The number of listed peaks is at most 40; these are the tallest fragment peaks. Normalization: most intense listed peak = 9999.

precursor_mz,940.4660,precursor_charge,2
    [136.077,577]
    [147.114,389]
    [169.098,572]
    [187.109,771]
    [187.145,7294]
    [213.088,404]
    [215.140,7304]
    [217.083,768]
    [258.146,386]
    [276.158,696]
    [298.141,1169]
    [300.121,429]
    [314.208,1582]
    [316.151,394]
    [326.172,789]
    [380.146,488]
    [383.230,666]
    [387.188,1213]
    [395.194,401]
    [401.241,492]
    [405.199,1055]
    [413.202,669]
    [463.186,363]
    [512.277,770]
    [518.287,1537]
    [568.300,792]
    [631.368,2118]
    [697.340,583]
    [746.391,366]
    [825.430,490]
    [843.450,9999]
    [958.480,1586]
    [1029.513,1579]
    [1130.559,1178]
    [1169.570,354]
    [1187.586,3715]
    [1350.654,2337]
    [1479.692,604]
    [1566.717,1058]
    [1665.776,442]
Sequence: TIVSEYGTADPDLLEEK
Match probability: 0.99
Elemental formula: C82H130N18O32
Backbone bonds with an ion: 15 of 16
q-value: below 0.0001
Measured neutral mass: 1878.917 Da
Order not shown by the fragments: T1-I2
What each peak is: Y immonium 136.077 | y1 147.114 | int(VS-H2O) 169.098 | int(VS) 187.109 | a2 187.145 | int(DP) 213.088 | b2 215.140 | int(SE) 217.083 | y2-H2O 258.146 | y2 276.158 | int(VSE-H2O) 298.141 | b3 314.208 | int(VSE) 316.151 | int(PDL) 326.172 | int(SEY) 380.146 | b4-H2O 383.230 | y3-H2O 387.188 | b4 401.241 | y3 405.199 | b5-H2O 512.277 | y4 518.287 | int(PDLLE) 568.300 | y5 631.368 | int(PDLLEE) 697.340 | y6 746.391 | y7-H2O 825.430 | y7 843.450 | y8 958.480 | y9 1029.513 | y10 1130.559 | y11-H2O 1169.570 | y11 1187.586 | y12 1350.654 | y13 1479.692 | y14 1566.717 | y15 1665.776

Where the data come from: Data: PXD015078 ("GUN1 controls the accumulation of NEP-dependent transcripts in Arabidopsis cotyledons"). The sample comes from Arabidopsis thaliana. Recorded for this sample: strain: Col-0; genotype: wild type; material: seedlings (cotyledons); treatment: none (no lincomycin); time: 6 days after sowing; extract: soluble protein fraction. Digestion protease: trypsin. These spectra were measured on Q Exactive.